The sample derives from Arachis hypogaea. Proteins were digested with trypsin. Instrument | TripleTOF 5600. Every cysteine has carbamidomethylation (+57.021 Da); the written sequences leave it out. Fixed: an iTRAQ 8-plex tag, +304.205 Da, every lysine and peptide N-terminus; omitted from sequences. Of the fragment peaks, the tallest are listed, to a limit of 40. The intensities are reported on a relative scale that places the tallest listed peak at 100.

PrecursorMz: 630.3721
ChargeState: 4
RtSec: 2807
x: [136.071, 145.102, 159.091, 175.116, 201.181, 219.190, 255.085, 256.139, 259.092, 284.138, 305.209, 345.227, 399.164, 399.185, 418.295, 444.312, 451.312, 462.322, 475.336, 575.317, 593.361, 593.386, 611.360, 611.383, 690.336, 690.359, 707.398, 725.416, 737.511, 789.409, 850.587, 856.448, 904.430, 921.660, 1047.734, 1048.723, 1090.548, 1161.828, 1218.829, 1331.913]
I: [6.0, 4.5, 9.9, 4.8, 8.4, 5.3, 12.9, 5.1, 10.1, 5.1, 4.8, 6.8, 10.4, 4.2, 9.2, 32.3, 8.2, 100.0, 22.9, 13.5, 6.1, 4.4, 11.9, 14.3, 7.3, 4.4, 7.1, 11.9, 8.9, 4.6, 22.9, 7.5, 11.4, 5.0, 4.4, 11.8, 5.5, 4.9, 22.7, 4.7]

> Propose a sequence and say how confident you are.
1. KLVVLGIPWDVDTEGLR	near certain

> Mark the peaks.
immonium W 159.091, y1 175.116, cleaved tag 305.209, y3 345.227, internal-PWD 399.164, b3^2 475.336, y5 575.317, y6 690.336, b1 737.511, y7 789.409, b2 850.587, y8 904.430, a3 921.660, b4 1048.723, b5 1161.828, b6 1218.829, b7 1331.913

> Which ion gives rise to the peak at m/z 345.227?
m/z 345.227 is y3: the last 3 residues (GLR), charge 1+.

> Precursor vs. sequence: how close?
Taking 630.3768 as the calculated m/z, the error equals -7.4 ppm.